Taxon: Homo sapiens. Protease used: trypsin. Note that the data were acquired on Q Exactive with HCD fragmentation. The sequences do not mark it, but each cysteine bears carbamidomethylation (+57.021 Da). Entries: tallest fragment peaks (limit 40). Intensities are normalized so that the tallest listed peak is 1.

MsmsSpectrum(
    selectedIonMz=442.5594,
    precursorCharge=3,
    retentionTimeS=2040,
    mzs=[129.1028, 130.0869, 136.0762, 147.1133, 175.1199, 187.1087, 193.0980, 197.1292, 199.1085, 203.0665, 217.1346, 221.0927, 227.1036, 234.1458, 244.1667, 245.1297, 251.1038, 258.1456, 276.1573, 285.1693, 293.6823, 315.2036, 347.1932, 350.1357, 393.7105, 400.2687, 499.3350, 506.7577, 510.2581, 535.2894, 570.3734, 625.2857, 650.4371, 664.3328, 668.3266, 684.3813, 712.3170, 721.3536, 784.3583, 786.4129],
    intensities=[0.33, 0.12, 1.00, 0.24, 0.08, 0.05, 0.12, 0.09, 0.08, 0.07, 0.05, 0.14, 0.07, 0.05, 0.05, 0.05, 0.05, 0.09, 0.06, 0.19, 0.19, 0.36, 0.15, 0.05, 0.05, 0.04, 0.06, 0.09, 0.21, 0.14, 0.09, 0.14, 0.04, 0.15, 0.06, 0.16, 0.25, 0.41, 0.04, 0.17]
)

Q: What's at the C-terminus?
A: Lysine, i.e. K.

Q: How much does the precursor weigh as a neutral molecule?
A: M = (m/z − 1.00728) × 3 = 1324.656 Da.

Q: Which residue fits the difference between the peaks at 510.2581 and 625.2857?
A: The two peaks differ by 115.0276; this matches aspartate (D), residue mass 115.0269.

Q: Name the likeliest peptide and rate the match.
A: KKDELSDYAEK
Match probability: 99%

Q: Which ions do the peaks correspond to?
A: 136.0762 = imm. Y | 129.1028 = b2++ | 712.3170 = y6 | 147.1133 = y1 | 510.2581 = y4 | 347.1932 = y3 | 625.2857 = y5 | 130.0869 = y1-NH3 | 258.1456 = y2-H2O | 203.0665 = int SD | 276.1573 = y2 | 350.1357 = int DYA